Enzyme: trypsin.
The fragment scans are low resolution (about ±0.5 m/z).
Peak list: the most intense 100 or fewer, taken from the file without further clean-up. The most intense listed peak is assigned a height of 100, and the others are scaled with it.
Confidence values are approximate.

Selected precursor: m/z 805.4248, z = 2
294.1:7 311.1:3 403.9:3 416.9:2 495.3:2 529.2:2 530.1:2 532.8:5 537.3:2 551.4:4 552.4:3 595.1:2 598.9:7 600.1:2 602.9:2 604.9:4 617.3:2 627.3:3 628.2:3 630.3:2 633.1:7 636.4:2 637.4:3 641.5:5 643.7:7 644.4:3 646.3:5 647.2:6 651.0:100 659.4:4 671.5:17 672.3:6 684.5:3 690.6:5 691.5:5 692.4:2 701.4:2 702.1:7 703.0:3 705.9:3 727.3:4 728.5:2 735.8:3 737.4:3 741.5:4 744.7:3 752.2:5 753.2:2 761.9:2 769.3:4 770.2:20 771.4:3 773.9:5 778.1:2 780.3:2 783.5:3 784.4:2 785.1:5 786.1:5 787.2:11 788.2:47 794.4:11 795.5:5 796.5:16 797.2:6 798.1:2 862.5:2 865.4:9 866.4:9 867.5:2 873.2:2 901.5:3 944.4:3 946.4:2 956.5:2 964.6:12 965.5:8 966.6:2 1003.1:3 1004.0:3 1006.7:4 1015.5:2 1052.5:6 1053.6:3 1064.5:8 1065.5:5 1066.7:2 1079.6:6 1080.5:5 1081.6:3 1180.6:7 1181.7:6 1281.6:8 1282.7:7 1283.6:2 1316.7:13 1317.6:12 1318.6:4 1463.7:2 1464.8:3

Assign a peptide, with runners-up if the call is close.
AGTVTTDVAGTVKDFK (confidence 0.99)

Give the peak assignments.
y2 at 294.1, y4 at 537.3, y5 at 636.4, y6 at 737.4, y7 at 794.4, y8 at 865.4, y9 at 964.6, y10 at 1079.6, y11 at 1180.6, y12 at 1281.6, y15 2+ at 770.2, b7 at 646.3, b14 at 1316.7, b15 at 1463.7, y14-NH3 at 1464.8, b4-H2O at 311.1, b8-H2O at 727.3, b11-H2O at 956.5, precursor-H2O 2+ at 796.5, y7 isotope at 795.5, y9 isotope at 965.5, y10 isotope at 1080.5, y11 isotope at 1181.7, y12 isotope at 1282.7, b14 isotope at 1317.6

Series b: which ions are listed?
b7, b14 and b15.

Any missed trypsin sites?
The count is 1, after K13.